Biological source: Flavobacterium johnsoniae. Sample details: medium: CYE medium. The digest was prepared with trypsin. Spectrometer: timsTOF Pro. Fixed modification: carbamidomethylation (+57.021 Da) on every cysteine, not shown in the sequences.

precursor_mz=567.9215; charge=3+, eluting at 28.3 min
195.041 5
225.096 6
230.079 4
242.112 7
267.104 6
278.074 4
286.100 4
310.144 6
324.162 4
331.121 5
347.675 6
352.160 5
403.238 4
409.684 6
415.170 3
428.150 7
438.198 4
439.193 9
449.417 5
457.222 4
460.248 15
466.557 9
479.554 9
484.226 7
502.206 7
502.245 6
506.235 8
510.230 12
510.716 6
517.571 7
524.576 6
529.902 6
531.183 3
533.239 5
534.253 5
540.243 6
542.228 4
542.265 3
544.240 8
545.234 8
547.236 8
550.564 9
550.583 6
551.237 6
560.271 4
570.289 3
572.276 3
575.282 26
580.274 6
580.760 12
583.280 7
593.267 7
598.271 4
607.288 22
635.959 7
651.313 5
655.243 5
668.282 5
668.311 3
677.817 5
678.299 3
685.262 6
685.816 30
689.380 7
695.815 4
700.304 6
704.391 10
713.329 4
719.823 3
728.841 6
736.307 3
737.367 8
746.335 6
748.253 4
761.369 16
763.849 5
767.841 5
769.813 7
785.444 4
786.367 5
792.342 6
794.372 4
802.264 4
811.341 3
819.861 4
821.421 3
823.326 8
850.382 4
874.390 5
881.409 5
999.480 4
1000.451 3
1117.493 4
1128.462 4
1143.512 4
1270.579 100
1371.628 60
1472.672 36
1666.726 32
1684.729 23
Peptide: DNTTGVDHTWN(deam)GVER
Conf.: 0.99
Modifications: deamidation on N11
Formula: C70H104N22O28
Theoretical neutral mass: 1700.7390 Da
Mass error: +2.1 ppm
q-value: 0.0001
Measured neutral mass: 1700.743 Da
Residues the ladder does not order: D1-N2, V6-D7, H8-T9, V13-R15
Fragment ions: 230.079 [b2] | 331.121 [b3] | 403.238 [y3] | 460.248 [y4] | 575.282 [y5] | 598.271 [y10-H2O(2+)] | 607.288 [y10(2+)] | 677.817 [y12-NH3(2+)] | 761.369 [y6] | 823.326 [b8-NH3] | 999.480 [y8] | 1270.579 [y11] | 1371.628 [y12] | 1472.672 [y13]